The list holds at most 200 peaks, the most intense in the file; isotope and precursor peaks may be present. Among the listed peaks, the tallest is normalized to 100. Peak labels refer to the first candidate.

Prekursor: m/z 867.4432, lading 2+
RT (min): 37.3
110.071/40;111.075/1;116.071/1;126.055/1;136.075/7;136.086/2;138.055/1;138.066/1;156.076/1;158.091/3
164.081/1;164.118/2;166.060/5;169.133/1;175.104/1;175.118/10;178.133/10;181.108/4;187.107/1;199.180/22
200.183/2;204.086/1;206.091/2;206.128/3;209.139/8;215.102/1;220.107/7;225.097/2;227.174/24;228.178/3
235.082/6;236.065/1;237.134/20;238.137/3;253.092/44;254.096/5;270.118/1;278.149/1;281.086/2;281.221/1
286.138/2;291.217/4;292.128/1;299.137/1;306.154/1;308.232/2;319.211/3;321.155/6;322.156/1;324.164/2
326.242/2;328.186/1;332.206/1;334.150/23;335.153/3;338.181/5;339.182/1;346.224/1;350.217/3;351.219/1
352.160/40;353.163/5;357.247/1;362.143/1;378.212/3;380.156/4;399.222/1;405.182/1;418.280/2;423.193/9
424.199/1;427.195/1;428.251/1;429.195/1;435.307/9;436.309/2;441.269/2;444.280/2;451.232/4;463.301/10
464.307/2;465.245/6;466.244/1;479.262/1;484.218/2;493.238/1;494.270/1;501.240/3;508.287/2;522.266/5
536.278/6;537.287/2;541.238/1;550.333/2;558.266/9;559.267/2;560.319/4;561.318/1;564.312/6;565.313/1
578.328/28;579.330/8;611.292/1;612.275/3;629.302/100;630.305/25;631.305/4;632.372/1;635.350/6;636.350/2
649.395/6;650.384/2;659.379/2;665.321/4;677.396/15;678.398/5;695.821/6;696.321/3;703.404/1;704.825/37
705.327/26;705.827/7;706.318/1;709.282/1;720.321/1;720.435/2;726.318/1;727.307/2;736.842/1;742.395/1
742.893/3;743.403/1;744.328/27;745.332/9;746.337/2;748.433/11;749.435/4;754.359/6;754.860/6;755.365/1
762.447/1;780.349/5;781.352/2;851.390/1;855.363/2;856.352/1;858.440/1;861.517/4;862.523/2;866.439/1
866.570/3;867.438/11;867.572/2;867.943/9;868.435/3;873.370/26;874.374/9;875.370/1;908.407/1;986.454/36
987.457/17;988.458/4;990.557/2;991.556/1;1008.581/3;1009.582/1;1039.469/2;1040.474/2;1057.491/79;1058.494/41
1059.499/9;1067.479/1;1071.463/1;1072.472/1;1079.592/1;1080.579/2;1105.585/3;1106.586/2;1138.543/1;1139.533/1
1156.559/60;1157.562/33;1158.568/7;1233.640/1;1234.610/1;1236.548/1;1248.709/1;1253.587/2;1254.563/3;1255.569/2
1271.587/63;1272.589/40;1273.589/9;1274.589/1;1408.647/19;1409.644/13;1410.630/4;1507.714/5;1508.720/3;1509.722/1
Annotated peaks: 175.118 y1; 338.181 y2; 501.240 y3; 558.266 y4; 629.302 y5; 744.328 y6; 873.370 y7; 986.454 y8; 1057.491 y9; 1156.559 y10; 1271.587 y11; 1408.647 y12; 704.825 y12^2+; 1507.714 y13; 754.359 y13^2+; 227.174 b2; 326.242 b3; 463.301 b4; 578.328 b5; 677.396 b6; 748.433 b7; 861.517 b8; 990.557 b9; 1105.585 b10; 1233.640 b12; 158.091 y1-NH3; 321.155 y2-NH3; 484.218 y3-NH3; 541.238 y4-NH3; 612.275 y5-NH3; 726.318 y6-H2O; 727.307 y6-NH3; 855.363 y7-H2O; 856.352 y7-NH3; 1138.543 y10-H2O; 1139.533 y10-NH3; 1253.587 y11-H2O; 1254.563 y11-NH3; 695.821 y12-H2O^2+; 308.232 b3-H2O; 560.319 b5-H2O; 659.379 b6-H2O; 199.180 a2; 435.307 a4; 550.333 a5; 720.435 a7; 858.440 precursor-H2O^2+; 867.438 precursor^2+; 187.107 DV-CO internal; 209.139 VH-CO internal; 215.102 DV internal; 225.097 HD-CO internal; 237.134 VH internal; 253.092 HD internal; 286.138 DVA internal; 292.128 AGY internal; 350.217 LVH internal; 352.160 VHD internal; 399.222 DVAL internal; 429.195 ALED internal; 451.232 VHDV internal; 465.245 LVHD internal; 110.071 Imm-H; 136.075 Imm-Y; 111.075 Imm-H iso1; 200.183 a2 iso1; 228.178 b2 iso1; 238.137 VH internal iso1; 254.096 HD internal iso1; 322.156 y2-NH3 iso1; 339.182 y2 iso1; 351.219 LVH internal iso1; 353.163 VHD internal iso1; 436.309 a4 iso1; 464.307 b4 iso1; 466.244 LVHD internal iso1; 559.267 y4 iso1; 561.318 b5-H2O iso1; 579.330 b5 iso1; 630.305 y5 iso1; 631.305 y5 iso2; 678.398 b6 iso1; 696.321 y12-H2O^2+ iso1; 705.327 y12^2+ iso1; 705.827 y12^2+ iso2; 745.332 y6 iso1; 746.337 y6 iso2; 749.435 b7 iso1; 754.860 y13^2+ iso1; 755.365 y13^2+ iso2; 862.523 b8 iso1; 867.943 precursor^2+ iso1; 874.374 y7 iso1; 875.370 y7 iso2; 987.457 y8 iso1; 988.458 y8 iso2; 991.556 b9 iso1; 1058.494 y9 iso1; 1059.499 y9 iso2; 1106.586 b10 iso1; 1157.562 y10 iso1; 1158.568 y10 iso2; 1255.569 y11-NH3 iso1; 1272.589 y11 iso1; 1273.589 y11 iso2; 1274.589 y11 iso3; 1409.644 y12 iso1; 1508.720 y13 iso1; 1509.722 y13 iso2
Top candidate: LLVHDVALEDAGYYR
Assignment confidence: near certain
Modifications: none | Chemical formula: C79H120N20O24 | Calculated monoisotopic mass: 1732.8784 Da | Mass error: -3.8 ppm | Matched intensity: 84% | Protein's organism: Homo sapiens | Order taken from the database: none

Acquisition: The biological source of the sample is Homo sapiens. Ions fragmented via HCD.